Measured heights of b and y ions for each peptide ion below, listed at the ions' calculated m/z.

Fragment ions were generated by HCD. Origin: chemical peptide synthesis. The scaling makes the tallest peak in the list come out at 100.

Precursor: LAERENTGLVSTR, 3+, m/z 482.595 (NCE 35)
    [175.1190,21] <y1+>
    [185.1284,15] <b2+>
    [231.6372,5] <y4++>
    [276.1666,8] <y2+>
    [357.1825,6] <b6++>
    [363.1987,78] <y3+>
    [407.7063,2] <b7++>
    [436.2170,4] <b8++>
    [462.2671,98] <y4+>
    [566.8071,14] <y10++>
    [575.3511,26] <y5+>
    [599.3148,5] <b5+>
    [631.3284,60] <y11++>
    [632.3726,34] <y6+>
    [636.3331,3] <b12++>
    [666.8469,100] <y12++>
    [713.3577,14] <b6+>
    [733.4203,5] <y7+>
    [814.4053,3] <b7+>
    [847.4632,3] <y8+>
    [871.4268,31] <b8+>
    [976.5058,2] <y9+>
    [984.5109,11] <b9+>

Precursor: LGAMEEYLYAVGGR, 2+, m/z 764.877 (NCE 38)
    [171.1128,100] <b2+>
    [175.1190,89] <y1+>
    [232.1404,12] <y2+>
    [242.1499,100] <b3+>
    [289.1619,41] <y3+>
    [388.2303,30] <y4+>
    [459.2674,49] <y5+>
    [622.3307,80] <y6+>
    [735.4148,69] <y7+>
    [898.4781,86] <y8+>
    [1027.5208,63] <y9+>
    [1156.5634,58] <y10+>
    [1287.6038,16] <y11+>
    [1358.6409,9] <y12+>
    [1415.6624,12] <y13+>

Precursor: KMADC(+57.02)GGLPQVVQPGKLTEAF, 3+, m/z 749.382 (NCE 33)
    [166.0863,74] <y1+>
    [237.1234,22] <y2+>
    [331.1798,4] <b3+>
    [431.7371,10] <y8++>
    [446.2068,7] <b4+>
    [465.7122,9] <b9++>
    [529.7415,13] <b10++>
    [579.2758,11] <b11++>
    [720.2803,9] <b7+>
    [765.4141,9] <y7+>
    [833.3644,100] <b8+>
    [862.4669,74] <y8+>
    [890.4658,5] <b17++>
    [1058.4757,36] <b10+>
    [1089.5939,6] <y10+>
    [1157.5442,16] <b11+>
    [1256.6125,5] <b12+>
    [1384.6711,4] <b13+>

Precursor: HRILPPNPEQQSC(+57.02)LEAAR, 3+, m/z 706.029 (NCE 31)
    [175.1190,8] <y1+>
    [246.1561,5] <y2+>
    [260.6714,4] <b4++>
    [294.1673,8] <b2+>
    [309.1977,46] <b5++>
    [317.1932,12] <y3+>
    [357.7241,11] <b6++>
    [360.1789,1] <y6++>
    [407.2514,4] <b3+>
    [414.7456,37] <b7++>
    [446.2358,13] <y4+>
    [463.2720,8] <b8++>
    [520.3354,81] <b4+>
    [527.7933,12] <b9++>
    [531.7535,3] <y9++>
    [559.3198,13] <y5+>
    [591.8226,10] <b10++>
    [617.3882,5] <b5+>
    [644.8011,42] <y11++>
    [655.8518,6] <b11++>
    [719.3505,16] <y6+>
    [750.3490,1] <y13++>
    [779.3832,1] <b13++>
    [798.8754,50] <y14++>
    [806.3825,41] <y7+>
    [828.4839,100] <b7+>
    [900.4465,1] <b15++>
    [934.4411,37] <y8+>
    [1054.5792,11] <b9+>
    [1062.4996,48] <y9+>
    [1182.6378,2] <b10+>
    [1191.5422,8] <y10+>
    [1288.5950,21] <y11+>

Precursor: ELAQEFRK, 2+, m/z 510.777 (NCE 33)
    [147.1128,9] <y1+>
    [243.1339,23] <b2+>
    [303.2139,6] <y2+>
    [314.1711,5] <b3+>
    [354.1954,8] <y5++>
    [389.7140,33] <y6++>
    [446.2560,13] <y7++>
    [450.2823,27] <y3+>
    [579.3250,47] <y4+>
    [707.3835,51] <y5+>
    [778.4206,100] <y6+>
    [874.4418,5] <b7+>
    [891.5047,4] <y7+>

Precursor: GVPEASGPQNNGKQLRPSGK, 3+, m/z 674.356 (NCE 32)
    [157.0972,7] <b2+>
    [204.1343,2] <y2+>
    [388.2191,7] <y4+>
    [485.7932,2] <y9++>
    [542.8147,2] <y10++>
    [544.3202,5] <y5+>
    [599.8362,2] <y11++>
    [657.4042,6] <y6+>
    [712.3918,22] <y13++>
    [739.3734,3] <b15++>
    [740.9026,37] <y14++>
    [784.4186,55] <y15++>
    [819.9371,100] <y16++>
    [884.4584,51] <y17++>
    [913.5578,2] <y8+>
    [932.9849,53] <y18++>
    [970.5792,5] <y9+>
    [1084.6222,4] <y10+>
    [1198.6650,3] <y11+>

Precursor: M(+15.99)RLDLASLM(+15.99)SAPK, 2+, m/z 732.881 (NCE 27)
    [147.1128,5] <y1+>
    [244.1656,100] <y2+>
    [304.1438,2] <b2+>
    [315.2027,7] <y3+>
    [402.2347,8] <y4+>
    [417.2278,1] <b3+>
    [458.7497,4] <b8++>
    [532.2548,24] <b4+>
    [532.2674,24] <b9++>
    [549.2701,3] <y5+>
    [575.7834,5] <b10++>
    [645.3389,4] <b5+>
    [662.3542,2] <y6+>
    [716.3760,9] <b6+>
    [749.3862,4] <y7+>
    [803.4080,6] <b7+>
    [820.4233,3] <y8+>
    [916.4921,11] <b8+>
    [933.5074,10] <y9+>
    [1048.5343,2] <y10+>
    [1063.5275,3] <b9+>
    [1150.5594,4] <b10+>
    [1161.6184,2] <y11+>
    [1221.5966,43] <b11+>

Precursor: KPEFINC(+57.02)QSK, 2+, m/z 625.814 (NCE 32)
    [147.1128,16] <y1+>
    [226.1550,40] <b2+>
    [234.1448,34] <y2+>
    [308.1787,1] <b5++>
    [355.1976,12] <b3+>
    [362.2034,8] <y3+>
    [365.2001,2] <b6++>
    [445.2155,5] <b7++>
    [448.7184,1] <y7++>
    [502.2660,11] <b4+>
    [509.2448,1] <b8++>
    [513.2397,1] <y8++>
    [522.2341,21] <y4+>
    [552.7607,7] <b9++>
    [561.7661,77] <y9++>
    [615.3501,16] <b5+>
    [636.2770,44] <y5+>
    [729.3930,11] <b6+>
    [749.3610,27] <y6+>
    [889.4236,11] <b7+>
    [896.4294,50] <y7+>
    [1017.4822,9] <b8+>
    [1025.4720,45] <y8+>
    [1104.5143,11] <b9+>
    [1122.5248,100] <y9+>

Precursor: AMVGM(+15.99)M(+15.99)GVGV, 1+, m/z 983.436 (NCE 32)
    [175.1077,10] <y2+>
    [203.0849,43] <b2+>
    [274.1761,17] <y3+>
    [302.1533,16] <b3+>
    [359.1747,66] <b4+>
    [478.2330,95] <y5+>
    [506.2101,69] <b5+>
    [625.2684,40] <y6+>
    [653.2455,35] <b6+>
    [682.2899,54] <y7+>
    [710.2670,100] <b7+>
    [809.3354,40] <b8+>
    [866.3569,13] <b9+>

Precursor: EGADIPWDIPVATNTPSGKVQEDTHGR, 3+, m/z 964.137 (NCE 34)
    [175.1190,8] <y1+>
    [187.0713,11] <b2+>
    [232.1404,10] <y2+>
    [258.1085,7] <b3+>
    [369.1993,11] <y3+>
    [373.1354,59] <b4+>
    [470.2470,31] <y4+>
    [486.2195,13] <b5+>
    [585.2739,10] <y5+>
    [607.2996,3] <y11++>
    [655.8260,11] <y12++>
    [706.3499,2] <y13++>
    [714.3165,4] <y6+>
    [763.3713,5] <y14++>
    [813.8951,15] <y15++>
    [842.3751,14] <y7+>
    [849.4137,17] <y16++>
    [884.3785,3] <b8+>
    [898.9479,4] <y17++>
    [941.4435,12] <y8+>
    [947.4743,100] <y18++>
    [1004.0164,20] <y19++>
    [1061.5298,14] <y20++>
    [1069.5385,7] <y9+>
    [1126.5599,5] <y10+>
    [1154.5695,7] <y21++>
    [1203.0958,50] <y22++>
    [1213.5920,4] <y11+>
    [1310.6448,50] <y12+>
    [1411.6924,12] <y13+>
    [1525.7354,10] <y14+>
    [1626.7831,12] <y15+>
    [1697.8202,10] <y16+>
    [1796.8885,2] <y17+>
    [1893.9413,18] <y18+>